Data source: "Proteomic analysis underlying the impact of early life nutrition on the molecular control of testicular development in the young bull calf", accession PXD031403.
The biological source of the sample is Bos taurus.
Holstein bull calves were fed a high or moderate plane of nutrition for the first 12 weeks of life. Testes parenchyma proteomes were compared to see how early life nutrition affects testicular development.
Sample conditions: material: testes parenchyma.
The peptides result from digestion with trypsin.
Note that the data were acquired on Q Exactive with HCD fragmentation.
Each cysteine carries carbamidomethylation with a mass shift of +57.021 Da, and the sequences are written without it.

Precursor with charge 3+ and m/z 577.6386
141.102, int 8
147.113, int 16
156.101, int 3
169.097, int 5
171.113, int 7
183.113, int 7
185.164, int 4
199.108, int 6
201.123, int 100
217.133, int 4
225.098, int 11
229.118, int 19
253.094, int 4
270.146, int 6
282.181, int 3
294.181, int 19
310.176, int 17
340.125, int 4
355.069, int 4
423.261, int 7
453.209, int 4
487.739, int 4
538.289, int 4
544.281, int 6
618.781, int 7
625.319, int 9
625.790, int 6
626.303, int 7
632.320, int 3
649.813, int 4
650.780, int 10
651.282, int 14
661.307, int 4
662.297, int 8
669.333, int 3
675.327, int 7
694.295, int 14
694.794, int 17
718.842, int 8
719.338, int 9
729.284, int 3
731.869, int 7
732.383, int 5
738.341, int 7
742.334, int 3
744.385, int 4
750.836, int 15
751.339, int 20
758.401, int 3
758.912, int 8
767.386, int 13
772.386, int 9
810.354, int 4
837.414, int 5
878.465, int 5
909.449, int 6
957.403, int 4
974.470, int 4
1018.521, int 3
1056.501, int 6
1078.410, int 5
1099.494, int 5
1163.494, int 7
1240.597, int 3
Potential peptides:
#1 IQEQLTPSQMVSLEK - 0.60
Precursor neutral mass: 1729.894 Da
Ions assigned: y(1) = 147.113 | y(9) = 1018.521
Probable second peptide in the scan: DLISHDEM(ox)FSDIYK, 3+, precursor 576.93. Ions: b(2) = 229.118 | y(2) = 310.176 | y(3) = 423.261 | y(4) = 538.289 | y(5) = 625.319 | y(6) = 772.386 | b(8) = 957.403 | y(9) = 1163.494